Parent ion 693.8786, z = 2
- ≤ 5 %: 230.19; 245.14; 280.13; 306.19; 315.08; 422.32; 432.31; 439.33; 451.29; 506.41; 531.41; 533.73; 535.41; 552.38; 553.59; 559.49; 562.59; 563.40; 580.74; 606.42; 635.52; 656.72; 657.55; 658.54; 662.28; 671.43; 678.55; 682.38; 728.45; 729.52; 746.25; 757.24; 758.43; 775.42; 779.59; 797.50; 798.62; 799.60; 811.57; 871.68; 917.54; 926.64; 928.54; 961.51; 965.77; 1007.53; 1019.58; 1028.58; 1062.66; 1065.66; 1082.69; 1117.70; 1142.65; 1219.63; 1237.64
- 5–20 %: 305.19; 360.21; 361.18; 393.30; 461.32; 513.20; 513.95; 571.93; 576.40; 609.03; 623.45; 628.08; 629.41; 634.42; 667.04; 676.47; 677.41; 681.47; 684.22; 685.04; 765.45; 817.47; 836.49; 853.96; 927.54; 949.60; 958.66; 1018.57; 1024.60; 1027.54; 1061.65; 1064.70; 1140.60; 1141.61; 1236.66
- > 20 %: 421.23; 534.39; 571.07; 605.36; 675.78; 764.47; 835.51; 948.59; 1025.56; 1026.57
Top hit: EPVLLASTDGVGTK, confident
Mods: none
Theoretical neutral mass: 1385.7402 Da
Precursor mass error: +1.8 ppm
Share of listed intensity explained: 44%
Cleavages seen: 9 of 13
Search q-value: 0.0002
Taxon: Clostridioides difficile
Fragment matches:
mz,ion
230.19,y2-H2O
305.19,y3
421.23,b4-H2O
439.33,b4
461.32,y5
534.39,b5-H2O
552.38,b5
576.40,y6
605.36,b6-H2O
606.42,b6-H2O isotope
623.45,b6
629.41,y13++
677.41,y7
678.55,y7 isotope
764.47,y8
765.45,y8 isotope
811.57,b8
817.47,y9-H2O
835.51,y9
836.49,y9 isotope
926.64,b9
948.59,y10
949.60,y10 isotope
1061.65,y11
1062.66,y11 isotope
1064.70,b11-H2O
1065.66,b11-H2O isotope
1082.69,b11

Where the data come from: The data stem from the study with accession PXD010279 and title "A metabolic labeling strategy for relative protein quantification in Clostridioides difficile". The sample analysed here came from Clostridioides difficile 630. Cytosolic protein from sonicated cells, 14N sample mixed 1:1 with 15N heavy standard, SDS-PAGE with 10 gel slices, in-gel trypsin digestion, iRT peptides; nanoLC C18 80 min gradient, LTQ Orbitrap Velos Pro, top-20 DDA. The enzyme used for digestion was trypsin. MS2 spectra: CID, acquired on LTQ Orbitrap Velos. Low-resolution MS/MS; allow 0.5 m/z on fragment masses.